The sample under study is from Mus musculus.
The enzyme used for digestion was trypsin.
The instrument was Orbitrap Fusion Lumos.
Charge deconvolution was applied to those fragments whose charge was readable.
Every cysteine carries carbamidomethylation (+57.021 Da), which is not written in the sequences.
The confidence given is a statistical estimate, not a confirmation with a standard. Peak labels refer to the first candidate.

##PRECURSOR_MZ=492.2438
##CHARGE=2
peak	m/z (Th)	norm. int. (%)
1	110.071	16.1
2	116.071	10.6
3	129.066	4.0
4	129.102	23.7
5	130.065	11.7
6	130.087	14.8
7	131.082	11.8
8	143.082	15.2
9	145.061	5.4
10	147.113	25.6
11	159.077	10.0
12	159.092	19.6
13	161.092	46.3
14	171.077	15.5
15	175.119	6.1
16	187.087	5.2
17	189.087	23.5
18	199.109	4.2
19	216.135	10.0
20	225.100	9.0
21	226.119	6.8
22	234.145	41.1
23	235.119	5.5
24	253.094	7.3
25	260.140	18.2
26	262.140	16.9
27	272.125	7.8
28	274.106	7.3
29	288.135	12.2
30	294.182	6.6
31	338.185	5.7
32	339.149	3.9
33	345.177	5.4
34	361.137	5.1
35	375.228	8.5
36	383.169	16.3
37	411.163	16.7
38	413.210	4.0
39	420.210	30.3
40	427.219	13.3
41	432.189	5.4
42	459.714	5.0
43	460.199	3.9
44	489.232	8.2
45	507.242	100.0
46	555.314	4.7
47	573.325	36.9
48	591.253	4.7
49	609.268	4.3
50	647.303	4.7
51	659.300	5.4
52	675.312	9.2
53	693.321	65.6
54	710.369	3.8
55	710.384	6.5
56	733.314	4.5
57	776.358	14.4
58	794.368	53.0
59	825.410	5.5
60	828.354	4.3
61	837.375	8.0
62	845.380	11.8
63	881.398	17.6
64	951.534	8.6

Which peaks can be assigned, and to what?
573.325 is y5+, 147.113 is y1+, 129.102 is y1-H2O+, 262.140 is y2+, 411.163 is b4+, 383.169 is a4+, 110.071 is imm H, 130.087 is y1-NH3+, 427.219 is int PTLD, 131.082 is a2+, 159.077 is b2+, 375.228 is y3+, 837.375 is b8+, 274.106 is b3+, 710.384 is y6+, 825.410 is y7+, 555.314 is y5-H2O+, 591.253 is b6-H2O+, 609.268 is b6+, 413.210 is y7++

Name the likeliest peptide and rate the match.
SADHPTLDK (99%)